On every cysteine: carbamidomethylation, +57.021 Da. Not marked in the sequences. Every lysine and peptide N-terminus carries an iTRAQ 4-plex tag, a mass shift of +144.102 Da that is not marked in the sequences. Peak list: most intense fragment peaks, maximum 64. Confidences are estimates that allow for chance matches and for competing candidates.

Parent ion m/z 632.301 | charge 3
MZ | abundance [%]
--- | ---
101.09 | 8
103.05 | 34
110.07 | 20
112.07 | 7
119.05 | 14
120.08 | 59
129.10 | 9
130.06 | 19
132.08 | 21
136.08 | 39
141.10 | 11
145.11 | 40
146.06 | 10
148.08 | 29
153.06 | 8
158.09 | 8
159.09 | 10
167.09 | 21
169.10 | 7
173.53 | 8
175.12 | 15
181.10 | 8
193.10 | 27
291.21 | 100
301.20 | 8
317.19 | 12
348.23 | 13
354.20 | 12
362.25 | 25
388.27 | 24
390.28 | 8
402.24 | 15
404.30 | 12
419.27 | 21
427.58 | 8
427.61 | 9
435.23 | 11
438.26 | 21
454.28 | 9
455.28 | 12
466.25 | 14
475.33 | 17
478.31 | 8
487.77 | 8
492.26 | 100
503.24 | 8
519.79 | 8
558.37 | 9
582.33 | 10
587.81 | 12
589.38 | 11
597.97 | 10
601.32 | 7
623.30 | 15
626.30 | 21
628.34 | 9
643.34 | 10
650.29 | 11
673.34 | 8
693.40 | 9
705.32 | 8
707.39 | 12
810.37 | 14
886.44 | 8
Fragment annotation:
ion	m/z
F immonium	120.08
tag ion	145.11
y1-17	158.09
y1	175.12
y4^2	354.20
y6^2	492.26
b4-18	503.24
y8^2	623.30
precursor-18^3	626.30
b5	650.29
y4	707.39
y12^2	810.37
Matches:
1. MTGSEFDFEEMKR, probability 0.90
Mods: only the fixed ones; Calculated mass: 1893.8845 Da; Matched intensity: 29%; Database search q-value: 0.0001; Taxon: Homo sapiens

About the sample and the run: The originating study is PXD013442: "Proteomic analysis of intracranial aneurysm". Sample origin: Homo sapiens. Sample details: material: brain vessel tissue; groups in itraq mix: control and three intracranial aneurysm subgroups (pooled). The protease here was trypsin. For these measurements the instrument was LTQ Orbitrap and fragmentation was done by HCD.